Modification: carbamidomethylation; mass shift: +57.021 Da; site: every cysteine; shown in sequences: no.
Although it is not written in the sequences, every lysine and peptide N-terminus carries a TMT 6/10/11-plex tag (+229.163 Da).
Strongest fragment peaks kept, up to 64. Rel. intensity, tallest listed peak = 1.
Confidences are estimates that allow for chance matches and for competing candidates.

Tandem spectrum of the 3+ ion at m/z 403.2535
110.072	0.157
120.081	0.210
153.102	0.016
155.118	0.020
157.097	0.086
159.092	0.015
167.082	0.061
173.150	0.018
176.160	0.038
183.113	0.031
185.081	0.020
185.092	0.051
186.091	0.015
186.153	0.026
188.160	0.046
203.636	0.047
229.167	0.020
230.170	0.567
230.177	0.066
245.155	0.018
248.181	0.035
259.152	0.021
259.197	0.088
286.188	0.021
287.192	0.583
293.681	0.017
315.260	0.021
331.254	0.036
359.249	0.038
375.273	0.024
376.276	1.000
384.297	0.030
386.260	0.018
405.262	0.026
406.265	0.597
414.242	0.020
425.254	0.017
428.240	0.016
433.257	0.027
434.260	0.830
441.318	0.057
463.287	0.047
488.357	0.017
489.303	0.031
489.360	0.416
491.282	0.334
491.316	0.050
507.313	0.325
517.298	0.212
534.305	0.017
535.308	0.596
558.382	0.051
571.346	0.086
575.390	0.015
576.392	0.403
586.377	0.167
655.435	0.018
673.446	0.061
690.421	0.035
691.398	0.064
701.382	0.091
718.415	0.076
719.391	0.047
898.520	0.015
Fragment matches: y1 at 376.276, y2 at 489.360, y3 at 576.392, y4 at 673.446, b1 at 287.192, b2 at 434.260, b3 at 535.308, b5 at 719.391, y1-NH3 at 359.249, y3-H2O at 558.382, y4-H2O at 655.435, b3-H2O at 517.298, b5-H2O at 701.382, a1 at 259.197, a2 at 406.265, a3 at 507.313, a5 at 691.398, internal PS-CO at 157.097, internal PS-H2O at 167.082, internal PS at 185.092, F immonium at 120.081, cleaved tag at 230.170
Possible peptides:
1. GFTPSLK: 99%
PTMs: only the fixed ones
Precursor mass error: +0.7 ppm
Intensity explained: 78%
Cleavages seen: 6 of 6
Source protein: Long-chain-fatty-acid--CoA ligase 5 (ACSL5, Q9ULC5)
Location: 201-207

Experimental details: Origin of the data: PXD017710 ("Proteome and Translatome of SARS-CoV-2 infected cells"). The analysed material came from Homo sapiens. Conditions of this sample: run type: fraction series; material: cells; fraction: 7. The enzyme used for digestion was trypsin. Instrument: Q Exactive HF, HCD.